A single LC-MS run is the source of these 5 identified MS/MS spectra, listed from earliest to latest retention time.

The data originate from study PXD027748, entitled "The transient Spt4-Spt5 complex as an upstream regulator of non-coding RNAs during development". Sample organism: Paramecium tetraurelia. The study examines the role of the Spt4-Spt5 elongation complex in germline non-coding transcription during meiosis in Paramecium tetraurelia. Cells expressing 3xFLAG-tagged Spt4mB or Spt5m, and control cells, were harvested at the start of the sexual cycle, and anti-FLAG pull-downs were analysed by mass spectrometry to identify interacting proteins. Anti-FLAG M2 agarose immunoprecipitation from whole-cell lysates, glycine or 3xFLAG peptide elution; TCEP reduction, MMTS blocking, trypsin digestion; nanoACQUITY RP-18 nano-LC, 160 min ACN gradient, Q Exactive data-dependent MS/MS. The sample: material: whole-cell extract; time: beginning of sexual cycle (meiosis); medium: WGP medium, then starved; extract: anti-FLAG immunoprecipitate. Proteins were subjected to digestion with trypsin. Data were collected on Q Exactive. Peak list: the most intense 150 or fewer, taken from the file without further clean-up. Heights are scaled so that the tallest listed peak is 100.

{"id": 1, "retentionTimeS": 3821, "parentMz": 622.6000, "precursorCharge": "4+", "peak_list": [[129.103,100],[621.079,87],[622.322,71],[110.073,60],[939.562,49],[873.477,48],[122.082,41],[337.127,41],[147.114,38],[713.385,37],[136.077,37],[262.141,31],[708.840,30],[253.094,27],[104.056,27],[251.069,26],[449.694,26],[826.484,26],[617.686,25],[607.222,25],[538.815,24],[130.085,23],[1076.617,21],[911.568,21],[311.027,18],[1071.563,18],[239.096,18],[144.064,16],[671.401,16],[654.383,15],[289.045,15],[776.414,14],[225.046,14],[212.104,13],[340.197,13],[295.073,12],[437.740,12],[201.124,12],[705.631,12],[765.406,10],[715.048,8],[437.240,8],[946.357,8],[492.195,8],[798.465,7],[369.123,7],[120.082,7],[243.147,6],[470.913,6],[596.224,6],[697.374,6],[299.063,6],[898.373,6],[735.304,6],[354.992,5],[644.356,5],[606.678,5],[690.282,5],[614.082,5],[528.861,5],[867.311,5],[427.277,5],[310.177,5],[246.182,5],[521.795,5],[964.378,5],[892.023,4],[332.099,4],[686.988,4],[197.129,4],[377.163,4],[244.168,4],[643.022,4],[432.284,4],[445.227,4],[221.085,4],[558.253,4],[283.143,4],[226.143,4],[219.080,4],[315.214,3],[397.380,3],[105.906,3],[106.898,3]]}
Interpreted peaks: imm. H at 110.073 | y1-H2O at 129.103 | y1-NH3 at 130.085 | y1 at 147.114 | b4++ at 243.147 | y2 at 246.182 | PNK internal at 340.197 | y4 at 432.284 | y8++ at 437.240 | y8++ isotope at 437.740 | b9++ at 538.815 | b11++ at 644.356 | y13-NH3++ at 697.374 | b6 at 713.385 | y14-H2O++ at 765.406 | y7 at 776.414 | b14-H2O++ at 798.465 | b7 at 826.484 | y8 at 873.477 | a8 at 911.568 | b8 at 939.562 | y10 at 1071.563 | b9 at 1076.617
Proposed peptide: RQLSVELLHPNKPTPSQESVVK selected as M+1 (high)
Chemical formula: C109H184N32O34 | Monoisotopic mass: 2485.3653 Da | Matched intensity: 40% | Bonds covered: 12 of 21 | Residues the ladder does not order: R1-S4, V5-E6, P10-N11, P13-T14, S16-E18, S19-V20

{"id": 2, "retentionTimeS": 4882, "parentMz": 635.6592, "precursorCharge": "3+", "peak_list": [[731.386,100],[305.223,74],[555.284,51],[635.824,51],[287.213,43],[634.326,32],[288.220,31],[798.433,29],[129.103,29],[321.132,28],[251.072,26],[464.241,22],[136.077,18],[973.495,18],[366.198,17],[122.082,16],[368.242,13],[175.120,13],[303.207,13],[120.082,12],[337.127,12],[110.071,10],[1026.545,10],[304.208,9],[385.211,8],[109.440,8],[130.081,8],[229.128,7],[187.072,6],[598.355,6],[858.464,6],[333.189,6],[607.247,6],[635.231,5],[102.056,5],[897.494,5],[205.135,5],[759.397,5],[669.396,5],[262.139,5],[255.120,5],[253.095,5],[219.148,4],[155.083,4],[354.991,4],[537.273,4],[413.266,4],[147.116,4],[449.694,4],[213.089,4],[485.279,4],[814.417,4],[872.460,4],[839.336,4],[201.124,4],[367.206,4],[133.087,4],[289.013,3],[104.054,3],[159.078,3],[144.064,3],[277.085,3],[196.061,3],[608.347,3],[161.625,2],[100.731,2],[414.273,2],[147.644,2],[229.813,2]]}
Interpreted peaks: imm. E at 102.056 | imm. M at 104.054 | y1 at 175.120 | y2-NH3 at 229.128 | y3 at 333.189 | y7++ at 366.198 | b4 at 485.279 | b5 at 598.355 | b6 at 669.396 | y7 at 731.386 | b7 at 798.433 | b8 at 897.494 | b9 at 1026.545
Proposed peptide: KEINLAEVEM[+15.9949]PGLMSAR selected as M+1 (high)
Chemical formula: C80H138N22O27S2 | Monoisotopic mass: 1902.9543 Da | Matched intensity: 24% | Bonds covered: 9 of 16 | Protein: Adenosylhomocysteinase (GSPATT00004317001, A0BCF6) | Taxon: Paramecium tetraurelia | Residues the ladder does not order: K1-N4, P11-M14, S15-A16

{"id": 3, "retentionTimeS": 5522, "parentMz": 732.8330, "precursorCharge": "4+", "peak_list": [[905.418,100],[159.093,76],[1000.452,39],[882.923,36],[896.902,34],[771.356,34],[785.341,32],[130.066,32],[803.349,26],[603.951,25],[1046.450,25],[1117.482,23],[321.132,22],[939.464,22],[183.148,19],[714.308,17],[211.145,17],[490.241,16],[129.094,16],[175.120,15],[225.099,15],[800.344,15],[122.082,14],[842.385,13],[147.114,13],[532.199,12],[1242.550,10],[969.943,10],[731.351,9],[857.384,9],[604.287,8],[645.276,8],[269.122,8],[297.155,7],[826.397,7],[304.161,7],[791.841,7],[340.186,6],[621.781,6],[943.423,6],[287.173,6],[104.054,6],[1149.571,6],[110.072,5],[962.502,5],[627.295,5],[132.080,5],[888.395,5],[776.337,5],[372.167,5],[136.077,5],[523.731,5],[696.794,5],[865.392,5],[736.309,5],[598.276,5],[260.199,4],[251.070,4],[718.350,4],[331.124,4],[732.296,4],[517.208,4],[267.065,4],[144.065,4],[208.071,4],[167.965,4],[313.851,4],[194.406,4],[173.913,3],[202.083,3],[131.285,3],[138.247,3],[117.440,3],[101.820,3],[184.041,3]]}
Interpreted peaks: imm. H at 110.072 | imm. W at 159.093 | y1 at 175.120 | PL-CO internal at 183.148 | PL internal at 211.145 | b2 at 225.099 | y2 at 304.161 | PLE internal at 340.186 | b3 at 372.167 | y3 at 490.241 | b10++ at 523.731 | b5 at 532.199 | y17+++ at 603.951 | y17+++ isotope at 604.287 | y12++ at 621.781 | y4 at 627.295 | b6 at 645.276 | b7-H2O at 714.308 | y6 at 771.356 | b8-H2O at 785.341 | y15-NH3++ at 791.841 | y15++ at 800.344 | b8 at 803.349 | y7 at 842.385 | y17-NH3++ at 896.902 | y17++ at 905.418 | y8 at 943.423 | y9 at 1000.452 | b10 at 1046.450 | b11 at 1117.482 | y12 at 1242.550
Proposed peptide: SHFGCLSAWGAPLENNGGQGTAGSHWER selected as M+2 (fairly high)
Chemical formula: C126H180N40O40S | Monoisotopic mass: 2925.3001 Da | Matched intensity: 65% | Bonds covered: 17 of 27 | Protein: EGF-like domain-containing protein (GSPATT00008532001, A0CMN6) | Taxon: Paramecium tetraurelia | Residues the ladder does not order: S1-H2, G4-C5, S7-A8, W9-G10, P12-L13, E14-N16, G17-Q19, G23-S24

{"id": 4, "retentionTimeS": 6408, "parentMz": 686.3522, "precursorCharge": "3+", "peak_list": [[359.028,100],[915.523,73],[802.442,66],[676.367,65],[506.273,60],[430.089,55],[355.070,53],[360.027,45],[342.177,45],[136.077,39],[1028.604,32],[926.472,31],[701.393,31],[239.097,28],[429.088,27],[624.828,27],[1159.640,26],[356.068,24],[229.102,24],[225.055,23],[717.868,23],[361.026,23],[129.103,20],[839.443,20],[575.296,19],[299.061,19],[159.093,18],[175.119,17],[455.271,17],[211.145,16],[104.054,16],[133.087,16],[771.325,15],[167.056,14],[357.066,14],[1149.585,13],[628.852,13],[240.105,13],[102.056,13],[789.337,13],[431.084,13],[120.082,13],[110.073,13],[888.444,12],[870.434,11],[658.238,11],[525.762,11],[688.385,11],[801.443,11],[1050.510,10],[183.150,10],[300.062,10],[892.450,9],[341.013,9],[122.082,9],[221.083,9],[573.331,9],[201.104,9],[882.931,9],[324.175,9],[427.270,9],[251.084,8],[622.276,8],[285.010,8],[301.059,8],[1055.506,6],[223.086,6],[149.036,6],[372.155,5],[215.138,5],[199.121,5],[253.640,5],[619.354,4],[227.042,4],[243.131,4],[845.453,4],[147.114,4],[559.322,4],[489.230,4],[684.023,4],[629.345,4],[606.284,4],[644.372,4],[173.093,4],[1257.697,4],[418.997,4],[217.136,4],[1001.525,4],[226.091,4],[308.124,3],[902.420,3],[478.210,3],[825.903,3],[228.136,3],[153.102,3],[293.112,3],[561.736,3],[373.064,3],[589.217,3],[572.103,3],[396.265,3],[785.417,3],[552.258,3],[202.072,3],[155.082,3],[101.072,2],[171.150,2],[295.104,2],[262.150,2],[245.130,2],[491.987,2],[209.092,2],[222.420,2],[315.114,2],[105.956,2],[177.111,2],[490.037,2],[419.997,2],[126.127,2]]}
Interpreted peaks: a1 at 102.056 | imm. F at 120.082 | imm. Y at 136.077 | a2 at 173.093 | y1 at 175.119 | y4-NH3++ at 245.130 | y4++ at 253.640 | y2 at 262.150 | y4 at 506.273 | y5 at 619.354 | y6 at 676.367 | y7 at 839.443 | b8-H2O at 870.434 | b8 at 888.444 | y8 at 926.472 | b9 at 1001.525 | y9 at 1055.506
Proposed peptide: EAPKAVYELESYGLPFSR selected as M+1 (fairly high)
Chemical formula: C95H142N22O29 | Monoisotopic mass: 2055.0313 Da | Matched intensity: 19% | Bonds covered: 9 of 17 | Residues the ladder does not order: E1-E8, P15-F16

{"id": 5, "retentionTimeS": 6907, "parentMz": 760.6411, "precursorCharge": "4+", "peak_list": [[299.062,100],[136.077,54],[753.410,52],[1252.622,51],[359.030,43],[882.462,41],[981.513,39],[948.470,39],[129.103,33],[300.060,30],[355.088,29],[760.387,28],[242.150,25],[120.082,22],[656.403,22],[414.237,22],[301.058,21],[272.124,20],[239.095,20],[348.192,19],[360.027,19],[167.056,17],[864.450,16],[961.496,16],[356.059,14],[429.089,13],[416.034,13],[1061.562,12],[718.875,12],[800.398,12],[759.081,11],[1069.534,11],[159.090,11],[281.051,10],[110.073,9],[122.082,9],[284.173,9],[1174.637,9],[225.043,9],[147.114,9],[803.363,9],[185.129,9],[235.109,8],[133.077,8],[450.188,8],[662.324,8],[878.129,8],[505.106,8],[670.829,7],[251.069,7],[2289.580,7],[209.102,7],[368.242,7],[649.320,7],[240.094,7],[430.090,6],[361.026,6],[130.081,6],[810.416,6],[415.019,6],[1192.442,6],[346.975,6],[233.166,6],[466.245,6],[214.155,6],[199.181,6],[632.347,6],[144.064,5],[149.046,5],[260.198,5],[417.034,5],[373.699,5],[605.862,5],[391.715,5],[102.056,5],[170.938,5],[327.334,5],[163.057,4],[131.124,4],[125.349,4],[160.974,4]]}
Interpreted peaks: imm. H at 110.073 | imm. F at 120.082 | y1-H2O at 129.103 | imm. Y at 136.077 | y1 at 147.114 | a2 at 214.155 | b2 at 242.150 | GVD internal at 272.124 | y2 at 284.173 | YAI internal at 348.192 | b13-NH3++ at 662.324 | b13++ at 670.829 | y14++ at 718.875 | y7 at 753.410 | p++++ at 760.387 | y15++ at 800.398 | b7 at 810.416 | y8-H2O at 864.450 | y8 at 882.462 | y9 at 981.513 | b10 at 1069.534 | y12 at 1252.622
Proposed peptide: IQIGHNFTTGVDGVYAIGDVVEGPMLAHK selected as M+1 (fairly high)
Chemical formula: C136H212N36O41S | Monoisotopic mass: 3037.5331 Da | Matched intensity: 41% | Bonds covered: 12 of 28 | Residues the ladder does not order: I1-Q2, I3-F7, T8-G10, V11-G13, A16-I17, G18-V20, G23-A27